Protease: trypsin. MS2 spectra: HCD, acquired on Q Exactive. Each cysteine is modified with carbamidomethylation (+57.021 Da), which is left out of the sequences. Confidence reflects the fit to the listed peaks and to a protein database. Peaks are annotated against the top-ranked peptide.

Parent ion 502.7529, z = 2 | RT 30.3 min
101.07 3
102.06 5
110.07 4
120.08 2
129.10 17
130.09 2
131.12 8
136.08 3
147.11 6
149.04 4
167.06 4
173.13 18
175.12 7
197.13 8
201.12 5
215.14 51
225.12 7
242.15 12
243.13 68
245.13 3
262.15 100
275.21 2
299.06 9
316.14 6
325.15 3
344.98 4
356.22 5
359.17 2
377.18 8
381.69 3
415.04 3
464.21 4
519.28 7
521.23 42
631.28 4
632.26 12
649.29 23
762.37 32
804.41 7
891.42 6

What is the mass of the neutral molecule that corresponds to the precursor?
1003.491 Da, obtained as 2 × (m/z − 1.00728).

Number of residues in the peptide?
Length: 9 residues.

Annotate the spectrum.
Imm-Q	101.07
Imm-E	102.06
y1	175.12
a2	215.14
b2-H2O	225.12
int LQ	242.15
b2	243.13
y2-NH3	245.13
y2	262.15
y6-H2O 2+	316.14
y6 2+	325.15
b3	356.22
y3-H2O	359.17
y3	377.18
y7 2+	381.69
y4	464.21
y5	521.23
y6-H2O	631.28
y6-NH3	632.26
y6	649.29
y7	762.37
y8	891.42

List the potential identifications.
LELQGSN[Deamidated]SR
Certainty: 0.99

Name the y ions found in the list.
y1, y2, y3, y4, y5, y6, y7 and y8.

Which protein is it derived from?
Nucleolin (Ncl, P09405), residues 556 to 564.

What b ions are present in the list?
b2 and b3.

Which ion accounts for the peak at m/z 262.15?
That's y2 at m/z 262.15, in other words the last 2 residues (SR), charge 1+.